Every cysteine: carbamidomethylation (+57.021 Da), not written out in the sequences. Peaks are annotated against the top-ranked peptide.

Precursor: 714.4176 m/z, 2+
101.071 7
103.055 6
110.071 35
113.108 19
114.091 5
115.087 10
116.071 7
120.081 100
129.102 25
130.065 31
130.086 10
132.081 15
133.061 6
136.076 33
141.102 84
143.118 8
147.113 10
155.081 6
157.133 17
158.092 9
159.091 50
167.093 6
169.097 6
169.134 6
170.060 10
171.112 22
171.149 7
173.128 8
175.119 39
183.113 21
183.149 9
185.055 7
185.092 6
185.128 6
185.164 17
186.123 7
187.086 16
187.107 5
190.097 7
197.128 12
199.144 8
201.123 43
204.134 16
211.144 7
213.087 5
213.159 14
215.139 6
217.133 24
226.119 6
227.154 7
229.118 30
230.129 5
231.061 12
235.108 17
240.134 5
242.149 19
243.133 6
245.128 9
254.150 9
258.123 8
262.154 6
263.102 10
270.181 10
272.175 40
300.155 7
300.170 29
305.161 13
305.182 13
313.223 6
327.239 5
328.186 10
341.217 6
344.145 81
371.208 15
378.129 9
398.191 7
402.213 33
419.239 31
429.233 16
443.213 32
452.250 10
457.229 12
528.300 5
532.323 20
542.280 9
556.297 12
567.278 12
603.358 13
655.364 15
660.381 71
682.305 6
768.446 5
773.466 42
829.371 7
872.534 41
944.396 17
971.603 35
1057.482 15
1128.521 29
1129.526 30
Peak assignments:
  175.119 y(1) +R
  419.239 y(3) +PF
  532.323 y(4) +L
  603.358 y(5) +A
  660.381 y(6) +G
  773.466 y(7) +L
  872.534 y(8) +V
  971.603 y(9) +V
  229.118 b(2) +ID
  344.145 b(3) +D
  457.229 b(4) +I
  556.297 b(5) +V
  655.364 b(6) +V
  768.446 b(7) +L
  158.092 y(1)-NH3
  305.161 y(2)-NH3
  402.213 y(3)-NH3
  201.123 a(2)
  429.233 a(4)
  528.300 a(5)
  242.149 internal LGA
  270.181 internal VLG
  328.186 internal DIV
  341.217 internal VLGA
  443.213 internal DDIV
  120.081 F immonium
Suggested sequence: IDDIVVLGALPFR - 0.99
Molecular formula: C67H110N16O18 | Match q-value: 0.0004 | From protein: Phosphatidylglycerophosphatase and protein-tyrosine phosphatase 1 (Bm3672, A0A0J9XXU9) | Residues: 31-43 | Species: Brugia malayi | Precursor neutral mass: 1426.821 Da | Residues the ladder does not order: I1-D2, P11-F12

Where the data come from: Derived from Brugia malayi. Recorded for this sample: material: microfilariae; time: microfilariae; treatment: PNGase F deglycosylation in 18O water; extract: total tryptic peptides (no enrichment). The proteins were cleaved with trypsin. Acquisition: HCD on Q Exactive.